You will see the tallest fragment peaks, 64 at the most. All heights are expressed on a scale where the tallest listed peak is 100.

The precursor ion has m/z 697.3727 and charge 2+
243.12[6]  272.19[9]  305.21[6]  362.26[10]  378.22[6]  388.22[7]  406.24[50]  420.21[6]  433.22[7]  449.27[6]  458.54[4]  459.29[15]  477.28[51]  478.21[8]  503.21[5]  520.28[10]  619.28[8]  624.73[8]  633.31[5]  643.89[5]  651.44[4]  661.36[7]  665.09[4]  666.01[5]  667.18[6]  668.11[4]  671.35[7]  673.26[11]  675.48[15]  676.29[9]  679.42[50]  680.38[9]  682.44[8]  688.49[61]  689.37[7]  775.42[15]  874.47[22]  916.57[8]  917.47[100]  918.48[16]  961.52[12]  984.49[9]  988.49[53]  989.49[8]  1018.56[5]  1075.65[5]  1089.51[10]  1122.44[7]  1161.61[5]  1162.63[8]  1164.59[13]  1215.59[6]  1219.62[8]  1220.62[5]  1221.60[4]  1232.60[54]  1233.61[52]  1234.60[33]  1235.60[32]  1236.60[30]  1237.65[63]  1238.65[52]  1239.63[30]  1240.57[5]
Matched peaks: 917.47 y10 | 688.49 precursor-H2O^2 | 988.49 y11 | 477.28 b2 | 406.24 b1 | 874.47 b6 | 918.48 y10 iso1 | 459.29 b2-H2O | 775.42 b5 | 961.52 b7 | 520.28 y6 | 478.21 b2 iso1 | 989.49 y11 iso1 | 1219.62 b11 | 1162.63 b10 | 619.28 y7 | 433.22 y5 | 661.36 b4 | 449.27 a2 | 378.22 a1 | 1018.56 b8 | 1220.62 b11 iso1 | 1075.65 b9 | 503.21 y6-NH3 | 633.31 a4
Leading candidate: (tmtpro)-TAPSNVSGGSGR
Conf.: 99%
Chemical formula: C50[13C]7H97N17[15N]2O21 | Theoretical neutral mass: 1392.7282 Da | Mass error: +1.9 ppm | Bonds covered: 10 of 11 | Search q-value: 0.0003 | From protein: Contactin-5 (Cntn5, P97527) | Protein's organism: Rattus norvegicus | Residues whose order the peaks leave open: P3-S4

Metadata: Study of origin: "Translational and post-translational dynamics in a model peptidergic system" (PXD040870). Source species: Rattus norvegicus. Conditions of this sample: strain: Sprague Dawley; material: supraoptic nucleus (neuronal cell bodies); group: treatments mixed within TMT plex: control and 48 h water deprivation; fraction: 13. Cleavage enzyme: trypsin. The measurements used Orbitrap Fusion Lumos as the mass spectrometer and CID for fragmentation. Fragments were measured at unit resolution, so match them within 0.5 m/z.